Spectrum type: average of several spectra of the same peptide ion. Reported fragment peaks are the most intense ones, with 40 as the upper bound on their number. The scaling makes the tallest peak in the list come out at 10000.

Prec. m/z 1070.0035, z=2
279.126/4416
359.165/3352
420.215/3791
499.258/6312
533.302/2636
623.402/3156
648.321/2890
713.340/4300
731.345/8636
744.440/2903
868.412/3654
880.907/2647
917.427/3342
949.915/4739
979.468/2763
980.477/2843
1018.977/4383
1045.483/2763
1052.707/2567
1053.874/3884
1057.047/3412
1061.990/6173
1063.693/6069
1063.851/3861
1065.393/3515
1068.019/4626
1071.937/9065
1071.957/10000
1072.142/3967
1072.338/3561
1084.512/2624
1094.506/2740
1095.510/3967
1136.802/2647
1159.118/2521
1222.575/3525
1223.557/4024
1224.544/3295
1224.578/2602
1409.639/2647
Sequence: LQWATMWGADTVMDLSTGR
Match confidence: 90%
Intensity explained: 31%
Bonds covered: 8 of 18
Labelled peaks: 731.345 is b6 | 499.258 is b4 | 713.340 is b6-H2O | 420.215 is y4 | 1222.575 is y12 | 359.165 is int(WAT) | 917.427 is b7 | 648.321 is y6 | 980.477 is y9 isotope | 979.468 is y9 | 1045.483 is b9 | 1094.506 is y10 | 533.302 is y5

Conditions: Sample organism: Zea mays. MS2 fragmentation method: CID.